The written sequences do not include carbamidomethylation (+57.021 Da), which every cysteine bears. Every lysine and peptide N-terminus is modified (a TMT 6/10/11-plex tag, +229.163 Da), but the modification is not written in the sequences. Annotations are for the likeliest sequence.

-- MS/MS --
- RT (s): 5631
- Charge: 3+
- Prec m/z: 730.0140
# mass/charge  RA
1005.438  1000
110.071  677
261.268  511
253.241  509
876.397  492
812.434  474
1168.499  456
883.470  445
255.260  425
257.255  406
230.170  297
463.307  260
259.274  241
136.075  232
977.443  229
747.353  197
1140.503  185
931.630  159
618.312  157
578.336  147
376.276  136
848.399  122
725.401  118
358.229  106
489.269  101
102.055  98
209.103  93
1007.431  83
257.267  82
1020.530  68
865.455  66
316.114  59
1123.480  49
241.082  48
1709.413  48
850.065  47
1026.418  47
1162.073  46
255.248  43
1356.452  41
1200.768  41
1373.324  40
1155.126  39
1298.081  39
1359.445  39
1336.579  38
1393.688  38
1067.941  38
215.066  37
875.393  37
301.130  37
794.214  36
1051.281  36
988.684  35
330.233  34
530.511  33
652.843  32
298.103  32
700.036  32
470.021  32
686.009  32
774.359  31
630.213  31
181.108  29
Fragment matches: [(376.276, "y1"), (463.307, "y2"), (578.336, "y3"), (725.401, "y4"), (812.434, "y5"), (883.470, "y6"), (1020.530, "y7"), (358.229, "b1"), (489.269, "b2"), (618.312, "b3"), (747.353, "b4"), (876.397, "b5"), (1005.438, "b6"), (1168.499, "b7"), (865.455, "y6-H2O"), (330.233, "a1"), (848.399, "a5"), (977.443, "a6"), (1140.503, "a7"), (181.108, "internal HA-CO"), (209.103, "internal HA"), (301.130, "internal YH"), (102.055, "imm E"), (110.071, "imm H"), (136.075, "imm Y"), (230.170, "whole tag")]
Plausible peptides: {"QMEEEEYHASFDSK": 0.99}
Chemical formula: C89[13C]8H144N20[15N]2O33S
Calculated monoisotopic mass: 2187.0196 Da
Mass error: +0.3 ppm
Intensity explained: 64%
Backbone bonds with an ion: 13 of 13
Order taken from the database: none

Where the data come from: Sampled organism(s): Mytilus galloprovincialis. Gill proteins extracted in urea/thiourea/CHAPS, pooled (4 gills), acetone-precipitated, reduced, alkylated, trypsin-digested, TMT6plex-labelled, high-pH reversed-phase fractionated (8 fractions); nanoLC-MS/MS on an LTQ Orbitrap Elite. For digestion, trypsin was used. Recorded on LTQ Orbitrap Elite.